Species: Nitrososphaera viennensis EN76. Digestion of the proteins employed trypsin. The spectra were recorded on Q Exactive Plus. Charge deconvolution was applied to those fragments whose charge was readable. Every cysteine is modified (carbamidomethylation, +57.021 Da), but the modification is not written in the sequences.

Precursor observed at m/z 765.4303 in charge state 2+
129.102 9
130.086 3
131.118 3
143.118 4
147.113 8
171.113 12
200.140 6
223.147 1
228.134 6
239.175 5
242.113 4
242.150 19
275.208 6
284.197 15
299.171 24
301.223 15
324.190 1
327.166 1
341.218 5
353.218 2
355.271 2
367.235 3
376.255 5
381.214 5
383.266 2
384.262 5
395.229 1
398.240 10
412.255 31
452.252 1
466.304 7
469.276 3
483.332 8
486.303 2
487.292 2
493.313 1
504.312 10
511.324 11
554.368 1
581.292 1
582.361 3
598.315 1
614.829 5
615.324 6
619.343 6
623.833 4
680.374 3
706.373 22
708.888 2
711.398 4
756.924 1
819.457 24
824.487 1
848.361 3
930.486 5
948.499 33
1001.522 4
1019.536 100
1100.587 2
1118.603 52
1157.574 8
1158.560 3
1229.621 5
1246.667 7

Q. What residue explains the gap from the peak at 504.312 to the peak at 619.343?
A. With a residue mass of 115.027, aspartate (D) matches the gap of 115.031.

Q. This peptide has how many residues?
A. Residue count: 14.

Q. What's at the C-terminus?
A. K, lysine.

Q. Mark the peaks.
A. 147.113 y1 | 275.208 y2 | 376.255 y3 | 504.312 y4 | 619.343 y5 | 706.373 y6 | 819.457 y7 | 948.499 y8 | 1019.536 y9 | 1118.603 y10 | 1246.667 y11 | 623.833 y11++ | 680.374 y12++ | 708.888 y13++ | 171.113 b2 | 284.197 b3 | 412.255 b4 | 511.324 b5 | 582.361 b6 | 711.398 b7 | 824.487 b8 | 129.102 y1-H2O | 130.086 y1-NH3 | 486.303 y4-H2O | 487.292 y4-NH3 | 930.486 y8-H2O | 1001.522 y9-H2O | 1100.587 y10-H2O | 614.829 y11-H2O++ | 615.324 y11-NH3++ | 395.229 b4-NH3 | 493.313 b5-H2O | 143.118 a2 | 384.262 a4 | 483.332 a5 | 554.368 a6 | 756.924 p-NH3++ | 200.140 int QV-CO | 228.134 int QV | 242.150 int LQ | 299.171 int GLQ | 341.218 int LQV | 398.240 int GLQV

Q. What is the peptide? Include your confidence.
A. LGLQVAELSDQTKK
P(correct): 99%

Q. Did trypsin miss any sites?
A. Count: 1. Location: after K13.